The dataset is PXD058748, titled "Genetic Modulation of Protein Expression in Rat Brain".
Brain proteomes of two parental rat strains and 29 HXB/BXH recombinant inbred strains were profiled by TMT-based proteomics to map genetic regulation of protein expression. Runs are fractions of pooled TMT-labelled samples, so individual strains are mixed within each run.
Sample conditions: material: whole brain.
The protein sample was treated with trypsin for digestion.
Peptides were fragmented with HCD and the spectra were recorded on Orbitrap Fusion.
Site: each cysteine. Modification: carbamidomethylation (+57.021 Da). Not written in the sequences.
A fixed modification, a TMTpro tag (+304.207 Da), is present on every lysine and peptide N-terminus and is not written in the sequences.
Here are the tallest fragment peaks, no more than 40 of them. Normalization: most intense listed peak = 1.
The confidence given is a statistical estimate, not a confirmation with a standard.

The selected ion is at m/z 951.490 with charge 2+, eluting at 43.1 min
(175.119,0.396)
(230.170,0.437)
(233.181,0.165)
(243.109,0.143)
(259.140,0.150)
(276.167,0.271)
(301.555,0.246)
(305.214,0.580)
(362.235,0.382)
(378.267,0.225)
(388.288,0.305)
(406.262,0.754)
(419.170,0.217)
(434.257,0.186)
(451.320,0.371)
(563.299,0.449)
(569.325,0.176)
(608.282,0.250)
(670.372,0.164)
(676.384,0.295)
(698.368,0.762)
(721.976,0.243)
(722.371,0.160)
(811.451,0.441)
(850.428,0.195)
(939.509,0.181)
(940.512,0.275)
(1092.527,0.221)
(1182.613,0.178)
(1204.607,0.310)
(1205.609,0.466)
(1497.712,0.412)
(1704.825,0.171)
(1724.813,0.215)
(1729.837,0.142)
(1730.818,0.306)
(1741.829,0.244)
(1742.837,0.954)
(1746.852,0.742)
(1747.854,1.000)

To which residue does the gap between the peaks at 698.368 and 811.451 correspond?
Subtraction gives 113.083, which matches the residue mass of leucine or isoleucine (L/I) (113.084).

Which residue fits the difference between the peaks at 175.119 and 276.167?
Gap 101.048: threonine (T), residue mass 101.048.

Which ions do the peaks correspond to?
mz,ion
175.119,y(1)+
276.167,y(2)+
608.282,y(5)+
1204.607,y(10)+
406.262,b(1)+
569.325,b(2)+
698.368,b(3)+
811.451,b(4)+
939.509,b(5)+
259.140,y(2)-NH3+
419.170,y(3)-NH3+
378.267,a(1)+
670.372,a(3)+
305.214,whole tag

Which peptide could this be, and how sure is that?
TYELQNQLTACTR
Estimated confidence: firm
Other candidates: none

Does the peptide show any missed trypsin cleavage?
No, none.